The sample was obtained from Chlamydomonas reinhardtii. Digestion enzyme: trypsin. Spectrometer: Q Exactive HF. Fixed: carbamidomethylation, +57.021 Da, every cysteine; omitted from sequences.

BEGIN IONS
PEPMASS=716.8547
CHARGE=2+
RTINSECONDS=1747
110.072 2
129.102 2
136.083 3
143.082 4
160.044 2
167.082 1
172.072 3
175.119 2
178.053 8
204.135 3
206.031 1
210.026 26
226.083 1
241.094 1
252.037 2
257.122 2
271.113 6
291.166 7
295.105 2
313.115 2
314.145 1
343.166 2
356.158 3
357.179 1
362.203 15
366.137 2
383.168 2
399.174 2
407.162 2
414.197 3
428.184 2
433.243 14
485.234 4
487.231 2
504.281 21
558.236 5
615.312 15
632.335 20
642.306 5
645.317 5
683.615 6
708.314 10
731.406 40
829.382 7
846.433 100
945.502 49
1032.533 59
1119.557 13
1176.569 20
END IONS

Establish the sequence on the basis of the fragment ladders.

The precursor ion (m/z 716.8547, charge 2+) has a neutral mass of 1431.695 Da.

y fragments, read from the C-terminus, starting with one water and one proton (19.018):
y2 204.135: +185.117 = maybe G + K; order not shown
y3 291.166: +87.031 = S
y4 362.203: +71.037 = A
y5 433.243: +71.040 = A
y6 504.281: +71.038 = A
y7 632.335: +128.054 = Q
y8 731.406: +99.071 = V
y9 846.433: +115.027 = D
y10 945.502: +99.069 = V
y11 1032.533: +87.031 = S
y12 1119.557: +87.024 = S
Last y ion to whole peptide (MH+): 313.15 = a gap, not read here

Here is the b series, read from the N-terminus and starting from a proton (1.007):
b2 143.082: +142.075 = tentatively A + A
b3 257.122: +114.040 = N
b4 314.145: +57.023 = G

What the steps support is [142.075 Da]NGSSVDVQAAAS[185.117 Da]; they leave the rest open.

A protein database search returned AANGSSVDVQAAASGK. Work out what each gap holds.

AA weighs 142.074, for the gap of 142.075.
GK weighs 185.116, for the gap of 185.117.
Whole peptide: calculated 1431.695 Da, measured 1431.695.

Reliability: 99%
Interpreted peaks:
y2 +GK 204.14
y3 +S 291.17
y4 +A 362.20
y5 +A 433.24
y6 +A 504.28
y7 +Q 632.34
y8 +V 731.41
y9 +D 846.43
y10 +V 945.50
y11 +S 1032.53
y12 +S 1119.56
b2 +AA 143.08
b3 +N 257.12
b4 +G 314.15
y1-H2O 129.10
y7-NH3 615.31
b5-H2O 383.17
int NG 172.07
int DVQA 414.20